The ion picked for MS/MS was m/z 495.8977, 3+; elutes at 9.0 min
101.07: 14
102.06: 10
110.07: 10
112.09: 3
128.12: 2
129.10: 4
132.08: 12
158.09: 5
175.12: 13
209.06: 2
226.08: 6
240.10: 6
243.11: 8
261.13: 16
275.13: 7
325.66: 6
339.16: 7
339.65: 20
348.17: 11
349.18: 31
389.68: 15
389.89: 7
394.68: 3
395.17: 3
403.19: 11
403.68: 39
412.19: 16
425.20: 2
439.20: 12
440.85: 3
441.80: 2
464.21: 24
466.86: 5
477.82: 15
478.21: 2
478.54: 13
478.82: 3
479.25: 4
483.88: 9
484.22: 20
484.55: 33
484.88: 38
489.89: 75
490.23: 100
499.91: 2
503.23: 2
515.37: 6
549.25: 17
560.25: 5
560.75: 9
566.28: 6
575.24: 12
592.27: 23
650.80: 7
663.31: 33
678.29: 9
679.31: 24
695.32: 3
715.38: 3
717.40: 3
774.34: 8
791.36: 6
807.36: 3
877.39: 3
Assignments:
175.12  y1 +R
349.18  y3 +SS
464.21  y4 +D
592.27  y5 +Q
663.31  y6 +A
791.36  y7 +Q
650.80  y11++
679.31  y12++ +G
566.28  b5
695.32  b6 +E
348.17  b6++
412.19  b7++ +Q
575.24  y5-NH3
774.34  y7-NH3
549.25  b5-NH3
275.13  b5-NH3++
678.29  b6-NH3
339.16  b6-H2O++
339.65  b6-NH3++
403.19  b7-H2O++
403.68  b7-NH3++
877.39  b8-NH3
439.20  b8-NH3++
503.23  b9-NH3++
560.25  b10-H2O++
560.75  b10-NH3++
101.07  a1
158.09  a2
489.89  parent-H2O+++
490.23  parent-NH3+++
395.17  internal-HEQ
102.06  Imm-E
110.07  Imm-H
112.09  Imm-R-NH3
First choice: QGSRHEQAQDSSR (confidence 0.99)
Modifications: none
Calculated mass: 1484.6716 Da
Mass error: -0.2 ppm
Explained intensity: 70%
Backbone bonds with an ion: 9 of 12
Protein: Filaggrin (FLG, P20930)
Protein's organism: Homo sapiens
Neutral mass: 1484.671 Da
Residues whose order the peaks leave open: S3-H5

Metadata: Species: Homo sapiens. Sample conditions: material: cell line; strain: OVISE. The protein sample was treated with trypsin for digestion. The experiment used HCD for fragmentation.